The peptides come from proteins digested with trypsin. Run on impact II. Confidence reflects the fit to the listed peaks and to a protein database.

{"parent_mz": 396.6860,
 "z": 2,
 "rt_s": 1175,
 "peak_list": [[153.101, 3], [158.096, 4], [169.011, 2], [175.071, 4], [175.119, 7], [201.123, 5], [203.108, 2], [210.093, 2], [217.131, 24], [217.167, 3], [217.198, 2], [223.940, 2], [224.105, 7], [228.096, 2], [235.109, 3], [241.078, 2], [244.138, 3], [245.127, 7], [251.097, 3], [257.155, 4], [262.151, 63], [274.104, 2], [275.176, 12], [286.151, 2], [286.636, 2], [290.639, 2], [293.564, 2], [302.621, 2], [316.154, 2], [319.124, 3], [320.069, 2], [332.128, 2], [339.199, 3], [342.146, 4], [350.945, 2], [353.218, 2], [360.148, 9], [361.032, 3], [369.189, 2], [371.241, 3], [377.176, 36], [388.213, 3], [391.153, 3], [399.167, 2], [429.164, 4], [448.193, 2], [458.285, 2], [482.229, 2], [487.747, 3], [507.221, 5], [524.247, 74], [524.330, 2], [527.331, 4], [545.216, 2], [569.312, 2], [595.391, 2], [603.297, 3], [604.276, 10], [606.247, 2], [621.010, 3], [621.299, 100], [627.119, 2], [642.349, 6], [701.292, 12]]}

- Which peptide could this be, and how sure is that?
  1) GNPFDSR (0.99)

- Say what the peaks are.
  175.119 is y1; 262.151 is y2; 377.176 is y3; 524.247 is y4; 621.299 is y5; 244.138 is y2-H2O; 245.127 is y2-NH3; 360.148 is y3-NH3; 507.221 is y4-NH3; 604.276 is y5-NH3; 399.167 is b4-NH3

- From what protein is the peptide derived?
  Aldehyde dehydrogenase, mitochondrial (Aldh2, P11884), residues 351 to 357.

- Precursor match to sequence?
  Using the theoretical m/z of 396.6854, one obtains an error of +1.6 ppm.